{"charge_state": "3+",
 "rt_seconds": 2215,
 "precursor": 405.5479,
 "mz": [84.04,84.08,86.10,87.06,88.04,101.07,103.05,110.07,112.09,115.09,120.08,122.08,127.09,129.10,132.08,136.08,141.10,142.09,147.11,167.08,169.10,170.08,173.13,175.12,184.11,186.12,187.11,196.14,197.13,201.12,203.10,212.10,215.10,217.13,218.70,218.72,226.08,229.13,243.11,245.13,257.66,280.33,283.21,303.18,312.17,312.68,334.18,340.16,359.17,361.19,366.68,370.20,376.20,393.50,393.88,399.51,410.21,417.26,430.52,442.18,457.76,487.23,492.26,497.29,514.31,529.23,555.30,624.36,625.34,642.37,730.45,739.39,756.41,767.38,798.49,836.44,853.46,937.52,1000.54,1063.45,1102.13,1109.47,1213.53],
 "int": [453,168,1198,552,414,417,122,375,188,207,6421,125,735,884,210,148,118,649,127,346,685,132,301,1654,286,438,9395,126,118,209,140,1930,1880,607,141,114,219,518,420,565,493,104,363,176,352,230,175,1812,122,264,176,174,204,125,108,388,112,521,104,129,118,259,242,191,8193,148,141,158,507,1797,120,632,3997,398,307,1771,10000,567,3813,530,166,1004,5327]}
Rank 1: DVFPNQPGGKR (99%)
Mods: none | Formula: C53H83N17O16 | Calculated mass: 1213.6204 Da | Explained intensity: 75% | Bonds covered: 7 of 10 | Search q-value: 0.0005 | From protein: Derlin-3 (DERL3, Q96Q80) | Residues: 187-197 | Precursor neutral mass: 1213.622 Da | Order taken from the database: D1-V2, G8-K10
Fragment ions: 84.04: immonium Q-NH3 | 84.08: immonium K-NH3 | 87.06: immonium N | 88.04: a_1 | 101.07: immonium Q | 112.09: immonium R-NH3 | 120.08: immonium F | 175.12: y_1 | 184.11: internal-PN-CO | 186.12: internal-GK | 187.11: a_2 | 212.10: internal-PN | 215.10: b_2 | 217.13: internal-FP-CO | 243.11: internal-NQ | 245.13: internal-FP | 257.66: y_5++ | 334.18: y_9+++ | 340.16: internal-PNQ | 359.17: internal-FPN | 370.20: y_7-NH3++ | 417.26: y_4 | 487.23: internal-FPNQ | 492.26: y_9-NH3++ | 497.29: y_5-NH3 | 514.31: y_5 | 625.34: y_6-NH3 | 642.37: y_6 | 739.39: y_7-NH3 | 756.41: y_7 | 836.44: y_8-NH3 | 853.46: y_8 | 1000.54: y_9

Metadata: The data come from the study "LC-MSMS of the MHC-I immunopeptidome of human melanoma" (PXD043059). The sample originates from Homo sapiens. Recorded for this sample: extract: MHC class I immunoprecipitated peptides. No digest: the peptides were measured without adding a protease. Run on orbitrap.